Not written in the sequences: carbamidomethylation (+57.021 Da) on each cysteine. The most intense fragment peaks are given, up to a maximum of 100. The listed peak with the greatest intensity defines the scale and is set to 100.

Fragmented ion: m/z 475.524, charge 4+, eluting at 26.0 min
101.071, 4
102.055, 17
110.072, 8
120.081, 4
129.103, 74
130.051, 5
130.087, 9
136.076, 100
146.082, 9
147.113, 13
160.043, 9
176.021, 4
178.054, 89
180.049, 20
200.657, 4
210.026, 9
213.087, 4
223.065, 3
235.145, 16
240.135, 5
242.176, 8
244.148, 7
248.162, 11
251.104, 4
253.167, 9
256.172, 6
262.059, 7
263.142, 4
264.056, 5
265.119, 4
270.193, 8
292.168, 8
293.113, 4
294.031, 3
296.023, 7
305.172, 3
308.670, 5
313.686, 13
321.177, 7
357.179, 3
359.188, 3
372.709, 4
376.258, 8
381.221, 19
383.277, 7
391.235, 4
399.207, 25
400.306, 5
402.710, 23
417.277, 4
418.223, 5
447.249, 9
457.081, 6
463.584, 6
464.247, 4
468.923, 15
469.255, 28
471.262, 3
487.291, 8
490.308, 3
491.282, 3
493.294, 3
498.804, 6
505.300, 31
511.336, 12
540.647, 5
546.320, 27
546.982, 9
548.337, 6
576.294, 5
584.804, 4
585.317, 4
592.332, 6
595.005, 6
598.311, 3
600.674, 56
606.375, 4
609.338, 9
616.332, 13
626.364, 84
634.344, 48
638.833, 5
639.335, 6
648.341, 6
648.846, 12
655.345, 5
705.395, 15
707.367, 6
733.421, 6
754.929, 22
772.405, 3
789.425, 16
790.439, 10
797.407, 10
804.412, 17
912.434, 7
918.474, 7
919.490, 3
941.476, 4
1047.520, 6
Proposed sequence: VYKVLKQVHPDTGISSK
Confidence in the match: 99%
Mods: none
Calculated mass: 1898.0625 Da
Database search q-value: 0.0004
Annotation:
136.08 → Y immonium
129.10 → y1-H2O
600.67 → y16+++
546.32 → y15+++
402.71 → y8++
754.93 → y14++
804.41 → y8
235.15 → a2
705.40 → y13++
147.11 → y1
648.85 → y12++
130.09 → y1-NH3
110.07 → H immonium
321.18 → y3
592.33 → y6
733.42 → b13++
707.37 → y7
548.34 → b9++
576.29 → y11-NH3++
391.24 → b3
584.80 → y11++
101.07 → Q immonium
263.14 → b2
941.48 → y9
471.26 → precursor-NH3++++
490.31 → b4
491.28 → y5

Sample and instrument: Source species: Homo sapiens. Lysates: urea lysis, methanol/chloroform peptide extraction; supernatants acidified. Reduction/alkylation, Oasis HLB SPE. Nano-LC C18 (Poroshell 50 cm), 95 min gradient, Orbitrap Exploris 480 DDA, stepped HCD. Recorded for this sample: genotype: wild type. The analysis was done without digesting the sample with a protease. Which instrument? Orbitrap Exploris 480.